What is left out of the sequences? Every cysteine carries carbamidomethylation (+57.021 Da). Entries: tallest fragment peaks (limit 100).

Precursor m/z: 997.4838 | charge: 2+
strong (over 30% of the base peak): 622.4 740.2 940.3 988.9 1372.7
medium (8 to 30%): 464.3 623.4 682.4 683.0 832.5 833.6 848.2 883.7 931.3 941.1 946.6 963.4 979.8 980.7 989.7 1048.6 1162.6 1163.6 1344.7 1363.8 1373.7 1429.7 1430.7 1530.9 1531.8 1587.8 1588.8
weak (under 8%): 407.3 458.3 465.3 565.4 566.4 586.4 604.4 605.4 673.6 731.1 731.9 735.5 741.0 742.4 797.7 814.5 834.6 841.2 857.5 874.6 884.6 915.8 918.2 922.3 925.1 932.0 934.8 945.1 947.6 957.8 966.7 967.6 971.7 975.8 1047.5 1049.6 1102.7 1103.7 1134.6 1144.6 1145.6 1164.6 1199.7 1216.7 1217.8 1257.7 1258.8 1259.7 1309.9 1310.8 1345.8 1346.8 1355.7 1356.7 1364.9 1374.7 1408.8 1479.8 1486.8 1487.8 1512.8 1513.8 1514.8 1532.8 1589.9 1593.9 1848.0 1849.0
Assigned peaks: 940.3 is y(17)++, 740.2 is y(13)++, 988.9 is p-H2O++, 1372.7 is b(12), 622.4 is y(6), 1373.7 is b(12) isotope, 1162.6 is b(10), 832.5 is y(8), 682.4 is y(12)++, 464.3 is y(4), 883.7 is y(16)++, 1163.6 is b(10) isotope, 1530.9 is b(14), 1531.8 is b(14) isotope, 931.3 is y(17)-H2O++, 833.6 is y(8) isotope, 1587.8 is b(15), 1429.7 is b(13), 1048.6 is b(9), 623.4 is y(6) isotope, 1363.8 is y(12), 946.6 is y(9), 1344.7 is a(12), 1430.7 is b(13) isotope, 848.2 is y(15)++, 1588.8 is b(15) isotope, 565.4 is y(5), 407.3 is y(3), 1364.9 is y(12) isotope, 1512.8 is b(14)-H2O, 1049.6 is b(9) isotope, 604.4 is y(6)-H2O, 1216.7 is y(11), 1355.7 is b(12)-NH3, 814.5 is y(8)-H2O, 1102.7 is y(10), 947.6 is y(9) isotope, 1145.6 is b(10)-NH3, 1217.8 is y(11) isotope, 465.3 is y(4) isotope, 1103.7 is y(10) isotope, 1259.7 is b(11), 1849.0 is b(17) isotope, 1134.6 is a(10), 735.5 is y(7), 1199.7 is y(11)-NH3, 1356.7 is b(12)-NH3 isotope, 566.4 is y(5) isotope, 1593.9 is y(14), 1848.0 is b(17), 1144.6 is b(10)-H2O
Assignment: DLATDDFNRNPIGTGPYK, probability 99%
Modified residues: none; Elemental formula: C87H132N24O30; Calculated mass: 1992.9541 Da; Explained intensity: 72%

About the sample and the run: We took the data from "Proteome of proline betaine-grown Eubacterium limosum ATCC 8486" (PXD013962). The sample derives from Eubacterium limosum. The study asks which enzymes let the human gut acetogen Eubacterium limosum demethylate proline betaine to N-methyl proline. Cells grown on defined medium with proline betaine were profiled by proteomics, and the proteomes were compared with lactate-grown cells to find the proline betaine:tetrahydrofolate methyltransferase system. Sample conditions: strain: ATCC 8486; material: cells; medium: defined medium with 50 mM proline betaine; treatment: growth substrate proline betaine. Digestion was done with trypsin. Which instrument? Orbitrap Fusion. Fragment tolerance: 0.5 m/z.